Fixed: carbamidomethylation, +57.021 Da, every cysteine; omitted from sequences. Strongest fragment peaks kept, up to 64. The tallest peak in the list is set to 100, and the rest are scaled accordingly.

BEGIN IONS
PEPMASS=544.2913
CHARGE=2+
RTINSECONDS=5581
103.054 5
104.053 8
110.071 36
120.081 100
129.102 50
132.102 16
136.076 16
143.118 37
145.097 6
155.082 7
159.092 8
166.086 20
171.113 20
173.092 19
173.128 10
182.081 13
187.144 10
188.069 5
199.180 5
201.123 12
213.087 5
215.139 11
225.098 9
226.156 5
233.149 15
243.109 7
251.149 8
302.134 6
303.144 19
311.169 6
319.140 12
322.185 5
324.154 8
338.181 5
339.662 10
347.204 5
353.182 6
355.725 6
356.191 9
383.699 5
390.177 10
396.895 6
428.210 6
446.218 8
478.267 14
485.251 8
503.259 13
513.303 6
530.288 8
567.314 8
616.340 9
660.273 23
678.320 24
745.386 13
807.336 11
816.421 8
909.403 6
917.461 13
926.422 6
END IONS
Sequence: AVTAELLSHF - 0.99
Elemental formula: C50H78N12O15
Theoretical neutral mass: 1086.5710 Da
Precursor mass error: -2.7 ppm
Matched intensity: 51%
Bond coverage: 8 of 9
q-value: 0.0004
Protein's organism: Homo sapiens
Observed mass: 1086.568 Da
Residues whose order the peaks leave open: A1-V2
Annotation: 166.086 y1 +F, 303.144 y2 +H, 390.177 y3 +S, 503.259 y4 +L, 616.340 y5 +L, 745.386 y6 +E, 816.421 y7 +A, 917.461 y8 +T, 171.113 b2 +AV, 485.251 y4-H2O, 567.314 b6-H2O, 143.118 a2, 145.097 int TA-CO, 155.082 int TA-H2O, 173.092 int TA, 173.128 int VT-CO, 201.123 int VT, 225.098 int SH, 302.134 int TAE, 338.181 int LSH, 110.071 Imm-H, 120.081 Imm-F

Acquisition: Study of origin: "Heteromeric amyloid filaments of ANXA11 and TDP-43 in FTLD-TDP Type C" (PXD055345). The biological source of the sample is Homo sapiens. Sample conditions: material: prefrontal cortex, sarkosyl-insoluble filament extract; clinical group: FTLD-TDP type C; extract: sarkosyl-insoluble, chymotrypsin digest; fraction: 5. Protease: chymotrypsin. The fragmentation method was HCD, and the measurements were made on Q Exactive Plus.